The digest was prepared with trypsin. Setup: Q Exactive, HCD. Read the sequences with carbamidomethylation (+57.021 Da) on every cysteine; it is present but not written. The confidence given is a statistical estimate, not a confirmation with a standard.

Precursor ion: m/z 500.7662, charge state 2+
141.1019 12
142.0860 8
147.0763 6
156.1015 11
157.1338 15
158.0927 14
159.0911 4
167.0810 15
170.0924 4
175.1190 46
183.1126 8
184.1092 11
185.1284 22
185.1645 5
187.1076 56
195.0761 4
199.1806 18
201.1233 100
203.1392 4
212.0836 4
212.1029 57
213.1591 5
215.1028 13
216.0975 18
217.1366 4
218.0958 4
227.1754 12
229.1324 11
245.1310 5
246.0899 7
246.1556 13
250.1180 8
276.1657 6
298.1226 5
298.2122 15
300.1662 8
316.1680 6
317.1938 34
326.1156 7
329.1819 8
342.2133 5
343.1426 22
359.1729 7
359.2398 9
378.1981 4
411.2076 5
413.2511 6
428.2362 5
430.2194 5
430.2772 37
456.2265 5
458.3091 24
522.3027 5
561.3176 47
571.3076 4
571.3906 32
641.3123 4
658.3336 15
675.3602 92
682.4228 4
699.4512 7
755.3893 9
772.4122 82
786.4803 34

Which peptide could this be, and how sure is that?
1. DIPNMLAAR, probability 0.99

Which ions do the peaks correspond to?
201.1233 a2; 675.3602 y6; 772.4122 y7; 212.1029 internal-PN; 561.3176 y5; 175.1190 y1; 430.2772 y4; 317.1938 y3; 185.1284 internal-LA; 343.1426 internal-PNM; 157.1338 internal-LA-28; 658.3336 y6-17; 158.0927 y1-17; 246.1556 y2; 184.1092 internal-PN-28; 229.1324 y2-17; 300.1662 y3-17; 359.1729 internal-NML; 246.0899 internal-NM; 413.2511 y4-17; 316.1680 internal-MLA; 245.1310 internal-ML; 456.2265 internal-IPNM; 378.1981 y7-17^2+; 218.0958 internal-NM-28; 217.1366 internal-ML-28

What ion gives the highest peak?
The peak at m/z 201.1233 is a2: the first 2 residues (DI), charge 1+, minus CO.

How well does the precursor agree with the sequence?
theoretical_mz=500.7659; error=+0.7 ppm.

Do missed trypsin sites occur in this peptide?
None were missed.

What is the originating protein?
Hydroxymethylglutaryl-CoA synthase (MMYC01_206397, A0A175W068), residues 399 to 407.